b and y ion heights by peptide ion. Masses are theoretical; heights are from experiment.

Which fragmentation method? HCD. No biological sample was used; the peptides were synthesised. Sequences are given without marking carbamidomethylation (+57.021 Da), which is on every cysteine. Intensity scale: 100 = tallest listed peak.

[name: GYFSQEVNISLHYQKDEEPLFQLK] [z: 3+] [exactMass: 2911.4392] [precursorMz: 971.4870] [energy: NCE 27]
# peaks
147.113 <7%> y1,
221.092 <53%> b2,
260.197 <9%> y2,
368.160 <44%> b3,
388.255 <15%> y3,
455.193 <27%> b4,
535.324 <11%> y4,
583.251 <7%> b5,
623.838 <6%> y10++,
648.408 <2%> y5,
687.867 <2%> y11++,
712.294 <16%> b6,
745.461 <48%> y6,
769.398 <11%> y12++,
811.362 <11%> b7,
837.928 <32%> y13++,
874.503 <7%> y7,
894.470 <11%> y14++,
925.405 <2%> b8,
937.986 <74%> y15++,
955.458 <3%> b16++,
994.528 <25%> y16++,
1003.546 <15%> y8,
1038.489 <10%> b9,
1051.549 <73%> y17++,
1084.500 <9%> b18++,
1101.084 <94%> y18++,
1118.573 <20%> y9,
1125.521 <3%> b10,
1165.605 <89%> y19++,
1229.634 <42%> y20++,
1238.605 <3%> b11,
1246.668 <15%> y10,
1273.150 <100%> y21++,
1327.132 <4%> b22++,
1346.684 <26%> y22++,
1374.726 <10%> y11,
1537.790 <10%> y12,
1674.849 <6%> y13,
1874.965 <6%> y15

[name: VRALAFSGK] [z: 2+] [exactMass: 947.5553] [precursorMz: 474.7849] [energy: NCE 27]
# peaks
147.113 <53%> y1,
204.134 <79%> y2,
256.177 <11%> b2,
291.166 <65%> y3,
327.214 <2%> b3,
329.705 <3%> b6++,
373.221 <4%> b7++,
425.251 <3%> y8++,
438.235 <19%> y4,
440.298 <15%> b4,
509.272 <14%> y5,
511.335 <48%> b5,
622.356 <7%> y6,
658.404 <90%> b6,
693.393 <33%> y7,
745.436 <76%> b7,
802.457 <100%> b8

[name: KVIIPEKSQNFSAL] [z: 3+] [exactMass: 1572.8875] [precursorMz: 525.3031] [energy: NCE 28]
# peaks
132.102 <100%> y1,
203.139 <70%> y2,
228.171 <7%> b2,
341.255 <10%> b3,
437.239 <2%> y4,
454.339 <46%> b4,
512.313 <3%> b9++,
569.335 <11%> b10++,
642.869 <5%> b11++,
686.385 <6%> b12++,
721.904 <9%> b13++

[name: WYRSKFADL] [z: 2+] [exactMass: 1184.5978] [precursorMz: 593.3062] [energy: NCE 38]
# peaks
132.102 <55%> y1,
247.129 <67%> y2,
434.727 <32%> b6++,
470.245 <36%> b7++,
506.251 <31%> b3,
527.759 <19%> b8++,
593.283 <85%> b4,
721.378 <89%> b5,
836.462 <31%> y7,
868.446 <100%> b6,
939.484 <24%> b7,
999.526 <48%> y8,
1054.510 <23%> b8

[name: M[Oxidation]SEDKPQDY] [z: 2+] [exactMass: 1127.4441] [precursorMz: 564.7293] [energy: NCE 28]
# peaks
182.081 <100%> y1,
235.075 <64%> b2,
297.108 <71%> y2,
474.192 <56%> b8++,
479.144 <21%> b4,
522.219 <69%> y4,
650.314 <28%> y5,
765.341 <89%> y6,
832.351 <53%> b7,
894.384 <67%> y7,
947.378 <31%> b8,
981.416 <76%> y8